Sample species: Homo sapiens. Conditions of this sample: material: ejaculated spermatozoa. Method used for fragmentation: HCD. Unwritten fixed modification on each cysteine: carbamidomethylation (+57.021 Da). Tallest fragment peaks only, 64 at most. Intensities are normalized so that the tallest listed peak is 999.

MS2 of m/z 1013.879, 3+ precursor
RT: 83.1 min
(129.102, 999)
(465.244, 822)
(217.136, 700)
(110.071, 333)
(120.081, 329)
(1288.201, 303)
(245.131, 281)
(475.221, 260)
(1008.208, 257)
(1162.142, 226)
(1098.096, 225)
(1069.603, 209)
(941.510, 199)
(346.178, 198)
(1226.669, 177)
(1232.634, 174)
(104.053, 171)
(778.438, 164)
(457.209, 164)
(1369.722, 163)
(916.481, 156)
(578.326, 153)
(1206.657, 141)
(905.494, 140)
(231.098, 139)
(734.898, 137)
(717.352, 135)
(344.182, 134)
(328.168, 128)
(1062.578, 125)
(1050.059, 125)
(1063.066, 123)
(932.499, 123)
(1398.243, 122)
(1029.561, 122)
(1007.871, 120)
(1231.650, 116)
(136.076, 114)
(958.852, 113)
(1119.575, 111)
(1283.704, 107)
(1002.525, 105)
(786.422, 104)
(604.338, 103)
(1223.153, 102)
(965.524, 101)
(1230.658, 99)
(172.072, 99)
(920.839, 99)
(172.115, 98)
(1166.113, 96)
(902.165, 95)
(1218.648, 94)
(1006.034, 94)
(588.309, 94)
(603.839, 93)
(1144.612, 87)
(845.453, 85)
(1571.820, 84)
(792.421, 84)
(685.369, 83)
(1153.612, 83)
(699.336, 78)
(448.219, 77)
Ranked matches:
#1 MLTELEKALNSIIDVYHKYSLIKGNF (99%)
Chemical formula: C140H223N33O40S
Matched intensity: 79%
Cleavages seen: 18 of 25
From protein: Protein S100-A8 (S100A8, P05109)
Protein positions: 1-26
Observed mass: 3038.615 Da
Peaks accounted for: 465.244 [y4]; 578.326 [y5 +I]; 778.438 [y7 +SL]; 941.510 [y8 +Y]; 1069.603 [y9 +K]; 1206.657 [y10 +H]; 603.839 [y10(2+)]; 1369.722 [y11 +Y]; 685.369 [y11(2+)]; 734.898 [y12(2+) +V]; 792.421 [y13(2+) +D]; 905.494 [y15(2+) +II]; 1006.034 [y17(2+) +NS]; 1062.578 [y18(2+) +L]; 1098.096 [y19(2+) +A]; 1162.142 [y20(2+) +K]; 1226.669 [y21(2+) +E]; 1398.243 [y24(2+) +TEL]; 932.499 [y24(3+)]; 245.131 [b2 +ML]; 346.178 [b3 +T]; 475.221 [b4 +E]; 588.309 [b5 +L]; 717.352 [b6 +E]; 845.453 [b7 +K]; 916.481 [b8 +A]; 1029.561 [b9 +L]; 1230.658 [b11 +NS]; 1571.820 [b14 +IID]; 786.422 [b14(2+)]; 1050.059 [b18(2+)]; 1231.650 [b21(2+) +YSL]; 1288.201 [b22(2+) +I]; 448.219 [y4-NH3]; 1153.612 [y20-NH3(2+)]; 328.168 [b3-H2O]; 457.209 [b4-H2O]; 699.336 [b6-H2O]; 1166.113 [b20-H2O(2+)]; 1223.153 [b21-NH3(2+)]; 217.136 [a2]; 1007.871 [prec-H2O(3+)]; 1008.208 [prec-NH3(3+)]; 172.072 [internal GN]; 231.098 [internal TE]; 344.182 [internal LTE]; 104.053 [imm M]; 110.071 [imm H]; 120.081 [imm F]; 136.076 [imm Y]; 604.338 [y10(2+)+i]